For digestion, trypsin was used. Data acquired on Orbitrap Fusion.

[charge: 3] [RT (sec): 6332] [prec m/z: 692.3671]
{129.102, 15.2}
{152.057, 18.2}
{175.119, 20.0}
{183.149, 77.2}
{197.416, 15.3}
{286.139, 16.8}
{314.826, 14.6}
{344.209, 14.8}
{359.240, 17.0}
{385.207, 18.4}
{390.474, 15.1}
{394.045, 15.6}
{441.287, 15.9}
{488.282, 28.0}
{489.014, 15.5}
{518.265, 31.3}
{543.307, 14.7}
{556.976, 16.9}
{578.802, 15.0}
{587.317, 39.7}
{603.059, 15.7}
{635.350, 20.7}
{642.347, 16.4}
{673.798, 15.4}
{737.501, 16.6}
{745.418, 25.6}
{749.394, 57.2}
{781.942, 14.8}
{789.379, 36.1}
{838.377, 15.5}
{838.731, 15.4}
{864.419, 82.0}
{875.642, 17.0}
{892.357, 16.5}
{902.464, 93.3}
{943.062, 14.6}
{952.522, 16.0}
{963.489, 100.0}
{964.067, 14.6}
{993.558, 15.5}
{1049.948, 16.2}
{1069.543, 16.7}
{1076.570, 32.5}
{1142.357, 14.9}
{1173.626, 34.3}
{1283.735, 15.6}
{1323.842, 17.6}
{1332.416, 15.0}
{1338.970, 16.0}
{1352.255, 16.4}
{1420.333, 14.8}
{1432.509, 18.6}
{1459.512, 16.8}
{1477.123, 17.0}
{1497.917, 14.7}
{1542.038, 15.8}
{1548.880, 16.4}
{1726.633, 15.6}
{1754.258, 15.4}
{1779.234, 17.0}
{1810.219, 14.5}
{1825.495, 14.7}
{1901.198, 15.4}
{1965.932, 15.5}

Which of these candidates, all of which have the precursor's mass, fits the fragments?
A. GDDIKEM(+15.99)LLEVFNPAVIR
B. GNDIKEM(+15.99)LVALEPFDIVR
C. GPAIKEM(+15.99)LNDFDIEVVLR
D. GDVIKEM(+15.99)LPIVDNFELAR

D: GDVIKEM(+15.99)LPIVDNFELAR. Matched b and y ions stand at 1 for A, 2 for B, 1 for C and 14 for D.

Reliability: secure, 98%
Assigned peaks:
175.119 → y1
359.240 → y3
385.207 → b4
488.282 → y4
518.265 → int. IKEM(+15.99)
578.802 → y10-NH3++
587.317 → y10++
635.350 → y5
642.347 → b6
749.394 → y6
789.379 → b7
864.419 → y7
902.464 → b8
963.489 → y8
1076.570 → y9
1173.626 → y10